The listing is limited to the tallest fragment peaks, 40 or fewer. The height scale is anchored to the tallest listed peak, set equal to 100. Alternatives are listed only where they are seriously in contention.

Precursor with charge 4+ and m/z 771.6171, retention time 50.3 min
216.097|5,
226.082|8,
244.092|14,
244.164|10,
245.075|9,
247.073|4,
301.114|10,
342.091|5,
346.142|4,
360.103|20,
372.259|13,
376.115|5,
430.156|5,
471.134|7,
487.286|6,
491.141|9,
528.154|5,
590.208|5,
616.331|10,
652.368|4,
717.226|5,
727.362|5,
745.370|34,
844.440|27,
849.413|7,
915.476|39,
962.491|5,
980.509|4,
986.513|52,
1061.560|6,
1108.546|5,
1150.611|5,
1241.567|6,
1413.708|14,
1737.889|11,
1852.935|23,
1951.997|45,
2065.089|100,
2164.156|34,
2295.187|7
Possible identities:
1) DANEDEDMVLVDRPAPGSSVAAVEEDKPK (prob. 0.99)
PTMs: none | Formula: C128H207N35O51S | Error: -0.3 ppm | Cleavages seen: 16 of 28 | Species: Sordaria macrospora | Measured neutral mass: 3082.439 Da | Residues whose order the peaks leave open: D1-N3, D5-D7, D12-A15, P16-V20, P28-K29
Fragment annotation:
216.097 → NE-CO internal
226.082 → NE-H2O internal
244.092 → NE internal
244.164 → y2
245.075 → ED internal
247.073 → DM internal
301.114 → b3
342.091 → DED-H2O internal
346.142 → DMV internal
360.103 → DED internal
372.259 → y3
376.115 → EDM internal
430.156 → b4
487.286 → y4
491.141 → DEDM internal
528.154 → b5-NH3
616.331 → y5
727.362 → y6-H2O
745.370 → y6
844.440 → y7
915.476 → y8
986.513 → y9
1413.708 → y14
1852.935 → y18
1951.997 → y19
2065.089 → y20
2164.156 → y21
2295.187 → y22

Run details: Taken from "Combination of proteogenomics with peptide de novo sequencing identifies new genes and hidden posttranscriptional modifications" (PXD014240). Sampled organism(s): Sordaria macrospora. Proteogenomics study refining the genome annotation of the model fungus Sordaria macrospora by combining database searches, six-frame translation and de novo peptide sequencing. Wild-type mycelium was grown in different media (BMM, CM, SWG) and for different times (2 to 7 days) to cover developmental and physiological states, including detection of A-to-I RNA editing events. Proteins were cut into peptides with trypsin.